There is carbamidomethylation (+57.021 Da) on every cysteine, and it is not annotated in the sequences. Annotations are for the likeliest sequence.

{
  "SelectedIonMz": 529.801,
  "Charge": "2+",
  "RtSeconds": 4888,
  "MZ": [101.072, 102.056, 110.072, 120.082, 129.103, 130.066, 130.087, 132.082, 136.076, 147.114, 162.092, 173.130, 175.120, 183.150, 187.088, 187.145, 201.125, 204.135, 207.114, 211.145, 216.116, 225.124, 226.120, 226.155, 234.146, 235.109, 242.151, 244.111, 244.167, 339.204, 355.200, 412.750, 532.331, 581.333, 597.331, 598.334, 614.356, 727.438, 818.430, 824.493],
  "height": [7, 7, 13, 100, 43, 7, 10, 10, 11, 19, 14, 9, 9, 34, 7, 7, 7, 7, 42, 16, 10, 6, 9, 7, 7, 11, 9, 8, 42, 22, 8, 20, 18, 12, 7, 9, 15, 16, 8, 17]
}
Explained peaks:
mz,ion
147.114,y1 +K
244.167,y2 +P
614.356,y5 +QLE
727.438,y6 +L
824.493,y7 +P
412.750,y7²⁺
235.109,b2 +FS
129.103,y1-H2O
130.087,y1-NH3
226.155,y2-H2O
355.200,y3-H2O
597.331,y5-NH3
207.114,a2
183.150,internal PL-CO
211.145,internal PL
242.151,internal LQ
339.204,internal PLQ
581.333,internal PLQLE
101.072,imm Q
102.056,imm E
120.082,imm F
Proposed peptide: FSPLQLEPK (confidence 0.99)
Theoretical neutral mass: 1057.5808 Da
Bonds covered: 5 of 8
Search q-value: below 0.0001
Observed mass: 1057.587 Da
Residues whose order the peaks leave open: F1-S2, Q5-E7

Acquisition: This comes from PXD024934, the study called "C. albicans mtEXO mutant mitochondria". Sample from Candida albicans. Sample conditions: material: isolated mitochondria; extract: FASP trypsin digest. Proteins were cut into peptides with trypsin. The instrument was LTQ Orbitrap Elite, and the fragmentation method was HCD.